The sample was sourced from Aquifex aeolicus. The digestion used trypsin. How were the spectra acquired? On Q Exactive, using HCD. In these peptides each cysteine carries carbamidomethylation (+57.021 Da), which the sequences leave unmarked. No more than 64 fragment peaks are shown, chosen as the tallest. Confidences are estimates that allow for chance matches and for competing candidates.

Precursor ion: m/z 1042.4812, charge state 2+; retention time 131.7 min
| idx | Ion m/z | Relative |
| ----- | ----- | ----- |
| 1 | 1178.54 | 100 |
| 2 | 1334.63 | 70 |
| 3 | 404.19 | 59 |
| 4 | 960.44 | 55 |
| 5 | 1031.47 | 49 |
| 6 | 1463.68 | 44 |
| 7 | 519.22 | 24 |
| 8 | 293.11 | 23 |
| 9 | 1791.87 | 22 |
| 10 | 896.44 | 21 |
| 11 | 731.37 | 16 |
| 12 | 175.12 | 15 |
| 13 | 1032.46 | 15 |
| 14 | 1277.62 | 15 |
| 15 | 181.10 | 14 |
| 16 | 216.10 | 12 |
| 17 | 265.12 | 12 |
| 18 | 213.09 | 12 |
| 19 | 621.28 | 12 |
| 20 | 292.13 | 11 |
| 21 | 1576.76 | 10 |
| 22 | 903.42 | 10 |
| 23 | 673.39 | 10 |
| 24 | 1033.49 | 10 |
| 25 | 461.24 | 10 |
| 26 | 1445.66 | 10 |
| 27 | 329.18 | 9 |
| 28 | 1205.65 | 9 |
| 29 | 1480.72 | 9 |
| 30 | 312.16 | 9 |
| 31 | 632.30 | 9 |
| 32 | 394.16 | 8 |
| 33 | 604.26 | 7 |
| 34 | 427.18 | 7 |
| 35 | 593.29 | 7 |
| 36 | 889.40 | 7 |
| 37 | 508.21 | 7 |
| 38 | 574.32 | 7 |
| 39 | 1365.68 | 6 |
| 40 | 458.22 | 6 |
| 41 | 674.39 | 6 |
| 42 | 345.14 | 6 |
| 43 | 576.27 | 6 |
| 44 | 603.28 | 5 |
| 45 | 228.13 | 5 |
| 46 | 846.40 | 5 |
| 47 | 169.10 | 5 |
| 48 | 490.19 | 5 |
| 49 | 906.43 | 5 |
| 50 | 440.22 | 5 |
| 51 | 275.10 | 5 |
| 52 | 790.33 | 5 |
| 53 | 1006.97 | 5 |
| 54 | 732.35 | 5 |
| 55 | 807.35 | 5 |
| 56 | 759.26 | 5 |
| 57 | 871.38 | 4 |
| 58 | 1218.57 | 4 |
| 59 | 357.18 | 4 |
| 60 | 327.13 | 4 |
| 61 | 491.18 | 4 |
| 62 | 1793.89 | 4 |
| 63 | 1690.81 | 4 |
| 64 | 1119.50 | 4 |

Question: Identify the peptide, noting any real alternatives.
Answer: YETNLEGVFAGGDVIN[+0.9840]GGDR (secure)

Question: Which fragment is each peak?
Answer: y12 at 1178.54, y14 at 1334.63, y4 at 404.19, y10 at 960.44, y11 at 1031.47, y15 at 1463.68, y5 at 519.22, b2 at 293.11, y18 at 1791.87, y18 2+ at 896.44, y7 at 731.37, y1 at 175.12, y13 at 1277.62, internal TN at 216.10, a2 at 265.12, b5 at 621.28, y16 at 1576.76, y9 at 903.42, prec-H2O 2+ at 1033.49, y15-H2O at 1445.66, internal TNL at 329.18, y6 at 632.30, b3 at 394.16, b5-NH3 at 604.26, a5 at 593.29, b8-NH3 at 889.40, b4 at 508.21, internal ETNL at 458.22, internal ETN at 345.14, b5-H2O at 603.28, internal NL at 228.13, y8 at 846.40, b4-H2O at 490.19, b8 at 906.43, b2-H2O at 275.10, b7-NH3 at 790.33, y15 2+ at 732.35, b7 at 807.35, internal NLE at 357.18, internal ETN-H2O at 327.13, b4-NH3 at 491.18, y17 at 1690.81